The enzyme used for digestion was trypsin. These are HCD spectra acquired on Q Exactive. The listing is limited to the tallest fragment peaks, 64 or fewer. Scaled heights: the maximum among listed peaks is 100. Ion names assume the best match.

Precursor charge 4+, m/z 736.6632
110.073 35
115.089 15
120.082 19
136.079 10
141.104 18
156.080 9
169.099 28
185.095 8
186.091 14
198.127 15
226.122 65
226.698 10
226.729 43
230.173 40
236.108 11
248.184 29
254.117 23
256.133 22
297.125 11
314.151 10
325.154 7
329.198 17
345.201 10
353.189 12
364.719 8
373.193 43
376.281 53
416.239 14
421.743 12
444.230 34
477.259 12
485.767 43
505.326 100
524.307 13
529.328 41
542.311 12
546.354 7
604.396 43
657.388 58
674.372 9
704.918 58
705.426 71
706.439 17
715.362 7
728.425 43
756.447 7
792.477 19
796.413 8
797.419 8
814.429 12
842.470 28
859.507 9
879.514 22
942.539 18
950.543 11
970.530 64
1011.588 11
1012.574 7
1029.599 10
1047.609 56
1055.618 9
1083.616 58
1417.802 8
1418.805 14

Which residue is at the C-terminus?
Lysine, i.e. K.

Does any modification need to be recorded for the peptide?
Yes, report a TMT 6/10/11-plex tag on the N-terminus and a TMT 6/10/11-plex tag on K24.

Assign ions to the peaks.
- y1+, 376.281
- y2+, 505.326
- y3+, 604.396
- y5+, 792.477
- y6+, 879.514
- y7+, 950.543
- y8+, 1047.609
- y8++, 524.307
- y12+, 1417.802
- b2+, 416.239
- b3+, 529.328
- b4+, 657.388
- b5+, 728.425
- b6+, 842.470
- b7+, 970.530
- b8+, 1083.616
- y8-H2O+, 1029.599
- a7+, 942.539
- a8+, 1055.618
- internal-AP-CO, 141.104
- internal-AP, 169.099
- internal-PS, 185.095
- internal-AN, 186.091
- internal-PQ-CO, 198.127
- internal-PQ, 226.122
- internal-APS, 256.133
- internal-QAN, 314.151
- internal-PQF, 373.193
- internal-PQFA, 444.230
- imm(F), 120.082
- cleaved tag, 230.173

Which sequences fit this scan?
[TMT6plex]-EGLQANQLPQFAPSSVPASSTVEK[TMT6plex] - very strong

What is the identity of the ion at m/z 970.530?
The annotation at m/z 970.530 is b7+, which stands for the first 7 residues (EGLQANQ), charge 1+.

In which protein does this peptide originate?
Importin subunit alpha (AXX17_At4g18920, A0A178V0W7), residues 51 to 74; number of other genes with the same peptide: 1.

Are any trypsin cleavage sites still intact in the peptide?
No missed cleavages.